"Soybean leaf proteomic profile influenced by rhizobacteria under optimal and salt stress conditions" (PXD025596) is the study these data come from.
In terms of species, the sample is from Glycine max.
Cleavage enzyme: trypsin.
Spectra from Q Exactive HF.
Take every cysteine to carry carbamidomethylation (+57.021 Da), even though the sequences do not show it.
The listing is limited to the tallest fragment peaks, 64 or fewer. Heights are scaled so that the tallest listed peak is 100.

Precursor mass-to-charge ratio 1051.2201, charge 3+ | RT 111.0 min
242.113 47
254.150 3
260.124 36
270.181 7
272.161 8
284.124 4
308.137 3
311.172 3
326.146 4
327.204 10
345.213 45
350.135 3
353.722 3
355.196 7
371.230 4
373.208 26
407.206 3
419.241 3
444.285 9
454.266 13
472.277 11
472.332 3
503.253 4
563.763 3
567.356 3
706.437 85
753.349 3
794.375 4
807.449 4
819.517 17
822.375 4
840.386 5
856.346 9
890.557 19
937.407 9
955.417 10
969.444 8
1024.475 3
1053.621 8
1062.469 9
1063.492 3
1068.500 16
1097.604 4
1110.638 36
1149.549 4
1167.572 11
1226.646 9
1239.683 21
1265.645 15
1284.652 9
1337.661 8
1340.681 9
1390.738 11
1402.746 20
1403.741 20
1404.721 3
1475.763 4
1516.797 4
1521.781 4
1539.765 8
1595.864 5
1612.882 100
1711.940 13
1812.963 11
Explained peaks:
mz,ion
706.437,y(6)
353.722,y(6)(2+)
819.517,y(7)
890.557,y(8)
1053.621,y(9)
1110.638,y(10)
1239.683,y(11)
1402.746,y(12)
1612.882,y(14)
1711.940,y(15)
1226.646,y(23)(2+)
260.124,b(3)
373.208,b(4)
472.277,b(5)
1539.765,b(16)
1595.864,y(14)-NH3
1516.797,y(29)-H2O(2+)
242.113,b(3)-H2O
355.196,b(4)-H2O
454.266,b(5)-H2O
567.356,b(6)-H2O
345.213,a(4)
444.285,a(5)
254.150,internal-TGI-H2O
270.181,internal-GIV
272.161,internal-TGI
308.137,internal-SHT-H2O
326.146,internal-SHT
350.135,internal-YEG
371.230,internal-TGIV
419.241,internal-ALPH
503.253,internal-PIYE
1403.741,y(12) isotope
Putative IDs: {"TTGIVLDSGDGVSHTVPIYEGYALPHAILR": "strong, 90%"}
Monoisotopic mass: 3150.6350 Da
Share of listed intensity explained: 75%
Backbone bonds with an ion: 13 of 29
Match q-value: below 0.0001
Residues the ladder does not order: T1-G3, L6-D7, S8-T15, P17-I18, P25-R30